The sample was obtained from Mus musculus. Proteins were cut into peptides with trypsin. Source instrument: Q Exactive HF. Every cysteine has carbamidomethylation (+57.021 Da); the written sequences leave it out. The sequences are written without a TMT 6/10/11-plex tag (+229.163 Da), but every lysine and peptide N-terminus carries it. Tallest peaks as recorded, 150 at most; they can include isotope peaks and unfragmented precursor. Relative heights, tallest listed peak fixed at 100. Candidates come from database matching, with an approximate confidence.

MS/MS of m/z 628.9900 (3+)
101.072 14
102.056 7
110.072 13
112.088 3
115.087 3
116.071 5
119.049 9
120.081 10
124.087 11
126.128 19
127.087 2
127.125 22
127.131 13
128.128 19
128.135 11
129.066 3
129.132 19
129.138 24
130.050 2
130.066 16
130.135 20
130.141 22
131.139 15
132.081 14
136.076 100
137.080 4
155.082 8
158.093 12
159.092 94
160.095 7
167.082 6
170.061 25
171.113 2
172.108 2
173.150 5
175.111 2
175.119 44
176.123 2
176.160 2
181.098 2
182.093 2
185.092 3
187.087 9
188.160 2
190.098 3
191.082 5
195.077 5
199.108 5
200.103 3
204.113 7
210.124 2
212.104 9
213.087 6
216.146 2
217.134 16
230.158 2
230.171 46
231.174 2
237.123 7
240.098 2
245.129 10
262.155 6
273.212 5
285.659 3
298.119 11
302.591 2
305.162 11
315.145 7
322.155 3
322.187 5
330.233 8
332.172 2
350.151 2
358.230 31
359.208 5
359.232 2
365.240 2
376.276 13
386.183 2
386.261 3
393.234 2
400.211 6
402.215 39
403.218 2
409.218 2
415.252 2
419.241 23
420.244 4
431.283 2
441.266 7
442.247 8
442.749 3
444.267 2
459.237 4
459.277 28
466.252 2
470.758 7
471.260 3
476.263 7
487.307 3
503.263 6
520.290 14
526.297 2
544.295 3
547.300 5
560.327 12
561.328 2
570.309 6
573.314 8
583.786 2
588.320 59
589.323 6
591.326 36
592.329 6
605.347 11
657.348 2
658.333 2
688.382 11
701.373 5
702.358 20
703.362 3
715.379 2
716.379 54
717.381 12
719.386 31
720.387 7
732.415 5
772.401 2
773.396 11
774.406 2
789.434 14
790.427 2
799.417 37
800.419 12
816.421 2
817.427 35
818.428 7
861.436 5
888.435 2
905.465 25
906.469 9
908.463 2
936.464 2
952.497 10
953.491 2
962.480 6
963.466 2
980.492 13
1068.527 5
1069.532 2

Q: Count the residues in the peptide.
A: Length: 13 residues.

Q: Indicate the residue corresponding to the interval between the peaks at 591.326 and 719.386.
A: The difference is 128.060, which corresponds to glutamine (Q), residue mass 128.059.

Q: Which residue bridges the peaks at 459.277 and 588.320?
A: The spacing comes out at 129.043. That corresponds to glutamate (E), residue mass 129.043.

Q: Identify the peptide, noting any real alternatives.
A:
1) QTEQTYWQATPFR	very high

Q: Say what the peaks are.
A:
175.119  y1
322.187  y2
419.241  y3
210.124  y3^2+
520.290  y4
591.326  y5
719.386  y6
905.465  y7
1068.527  y8
358.230  b1
459.277  b2
588.320  b3
716.379  b4
817.427  b5
980.492  b6
158.093  y1-NH3
305.162  y2-NH3
402.215  y3-NH3
503.263  y4-NH3
573.314  y5-H2O
701.373  y6-H2O
702.358  y6-NH3
888.435  y7-NH3
441.266  b2-H2O
442.247  b2-NH3
570.309  b3-H2O
799.417  b5-H2O
962.480  b6-H2O
963.466  b6-NH3
330.233  a1
431.283  a2
560.327  a3
688.382  a4
789.434  a5
952.497  a6
171.113  int. TP-CO
172.108  int. QA-CO
181.098  int. TP-H2O
199.108  int. TP
200.103  int. QA
217.134  int. PF-CO
245.129  int. PF
315.145  int. WQ
322.155  int. YW-CO
350.151  int. YW
386.183  int. WQA
101.072  immonium Q
102.056  immonium E
112.088  immonium R-NH3
120.081  immonium F
136.076  immonium Y
159.092  immonium W
230.171  tag ion
126.128  tag reporter
127.125  tag reporter
127.131  tag reporter
128.128  tag reporter
128.135  tag reporter
129.132  tag reporter
129.138  tag reporter
130.135  tag reporter
130.141  tag reporter
131.139  tag reporter
137.080  immonium Y isotope
160.095  immonium W isotope
176.123  y1 isotope
231.174  tag ion isotope
359.232  b1 isotope
403.218  y3-NH3 isotope
420.244  y3 isotope
561.328  a3 isotope
589.323  b3 isotope
592.329  y5 isotope
703.362  y6-NH3 isotope
717.381  b4 isotope
720.387  y6 isotope
800.419  b5-H2O isotope
818.428  b5 isotope
906.469  y7 isotope
1069.532  y8 isotope

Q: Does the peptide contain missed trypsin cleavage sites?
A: No missed cleavages.

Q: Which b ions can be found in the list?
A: b1, b2, b3, b4, b5 and b6.